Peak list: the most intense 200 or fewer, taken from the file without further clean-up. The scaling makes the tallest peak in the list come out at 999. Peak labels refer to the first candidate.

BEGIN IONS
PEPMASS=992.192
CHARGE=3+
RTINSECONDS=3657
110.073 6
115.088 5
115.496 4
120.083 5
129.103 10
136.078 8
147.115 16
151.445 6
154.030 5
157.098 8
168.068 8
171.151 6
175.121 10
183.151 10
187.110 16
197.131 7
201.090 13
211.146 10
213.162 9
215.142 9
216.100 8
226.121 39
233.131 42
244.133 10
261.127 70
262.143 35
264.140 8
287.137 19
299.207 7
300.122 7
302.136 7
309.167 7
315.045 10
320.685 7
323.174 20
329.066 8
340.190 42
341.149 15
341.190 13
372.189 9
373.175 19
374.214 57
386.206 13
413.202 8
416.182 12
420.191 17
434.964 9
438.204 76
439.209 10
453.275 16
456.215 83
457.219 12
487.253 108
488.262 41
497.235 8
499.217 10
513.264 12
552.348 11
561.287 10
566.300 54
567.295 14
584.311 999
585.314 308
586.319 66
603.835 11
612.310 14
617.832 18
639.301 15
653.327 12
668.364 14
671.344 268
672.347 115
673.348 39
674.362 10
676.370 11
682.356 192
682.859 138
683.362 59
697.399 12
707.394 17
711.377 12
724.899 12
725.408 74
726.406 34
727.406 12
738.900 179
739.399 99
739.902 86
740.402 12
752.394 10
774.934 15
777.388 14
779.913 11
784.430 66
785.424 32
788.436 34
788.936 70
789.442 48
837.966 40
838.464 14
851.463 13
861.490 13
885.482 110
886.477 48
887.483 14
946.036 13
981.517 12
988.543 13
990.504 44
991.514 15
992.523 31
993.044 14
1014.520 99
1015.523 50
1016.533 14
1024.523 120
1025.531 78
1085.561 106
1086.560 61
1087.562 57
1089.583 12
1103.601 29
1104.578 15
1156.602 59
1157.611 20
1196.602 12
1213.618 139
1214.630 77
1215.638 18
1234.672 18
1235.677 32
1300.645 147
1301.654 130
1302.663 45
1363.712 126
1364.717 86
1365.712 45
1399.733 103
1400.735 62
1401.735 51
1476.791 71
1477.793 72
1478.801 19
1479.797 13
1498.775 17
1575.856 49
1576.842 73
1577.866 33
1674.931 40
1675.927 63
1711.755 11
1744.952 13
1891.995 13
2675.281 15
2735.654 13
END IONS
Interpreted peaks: 584.311 -> y5, 585.314 -> y5 M+1, 671.344 -> y6, 682.356 -> b12^2, 738.900 -> b13^2, 1300.645 -> y13, 1213.618 -> y12, 682.859 -> b12^2 M+1, 1301.654 -> y13 M+1, 1363.712 -> b12, 1024.523 -> b9, 672.347 -> y6 M+1, 885.482 -> y8, 487.253 -> y4, 1085.561 -> y10, 1399.733 -> y14, 1014.520 -> y9, 739.399 -> b13^2 M+1, 739.902 -> b13^2 M+2, 1364.717 -> b12 M+1, 1025.531 -> b9 M+1, 1214.630 -> y12 M+1, 438.204 -> PPQN(deam) internal, 725.408 -> b6, 1477.793 -> b13 M+1, 1476.791 -> b13, 261.127 -> b2, 586.319 -> y5 M+2, 784.430 -> y7, 1675.927 -> b15 M+1, 1400.735 -> y14 M+1, 1086.560 -> y10 M+1, 1156.602 -> y11, 683.362 -> b12^2 M+2, 374.214 -> b3, 1087.562 -> y10 M+2, 1401.735 -> y14 M+2, 1015.523 -> y9 M+1, 1575.856 -> b14, 1365.712 -> b12 M+2, 1302.663 -> y13 M+2, 340.190 -> PLE internal, 233.131 -> a2, 837.966 -> b15^2, 1674.931 -> b15, 226.121 -> PQ internal, 673.348 -> y6 M+2, 262.143 -> y2, 726.406 -> b6 M+1, 788.436 -> b14^2, 1235.677 -> b24-18^2, 1157.611 -> y11 M+1, 323.174 -> PPQ internal, 373.175 -> y3-17, 287.137 -> SGAA internal, 1478.801 -> b13 M+2, 1215.638 -> y12 M+2, 617.832 -> b11^2, 1234.672 -> b11, 707.394 -> b6-18, 1498.775 -> y15, 453.275 -> PLEL internal, 187.110 -> VS internal, 147.115 -> y1, 341.149 -> PQN(deam) internal, 1016.533 -> y9 M+2, 838.464 -> b15^2 M+1, 1479.797 -> b13 M+3, 341.190 -> PLE internal M+1, 201.090 -> AE internal, 1196.602 -> y12-17, 740.402 -> b13^2 M+3, 727.406 -> b6 M+2, 653.327 -> y6-18, 552.348 -> PLELV internal, 561.287 -> b10^2, 183.151 -> PL-28 internal, 439.209 -> PPQN(deam) internal M+1, 211.146 -> PL internal, 129.103 -> y1-18, 244.133 -> y4^2, 372.189 -> y3-18, 215.142 -> LT internal, 213.162 -> LV internal, 216.100 -> SGA internal, 136.078 -> Y immonium, 197.131 -> LT-18 internal, 300.122 -> PSD internal, 302.136 -> AET internal, 110.073 -> H immonium
Plausible peptides:
1. PYLLTHPSDPLELVVSGAAETLSPPQN(deam)K (95%)
Modifications: deamidation on N27
Calculated mass: 2973.5335 Da
From protein: Leukocyte immunoglobulin-like receptor subfamily A member 3 (LILRA3, Q8N6C8)
Location: 405-432
Precursor neutral mass: 2973.554 Da
Order not fixed by the main ion series: P1-Y2, L4-H6, P7-D9, P25-Q26

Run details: The sample was sourced from Homo sapiens. Fragmentation was carried out by HCD.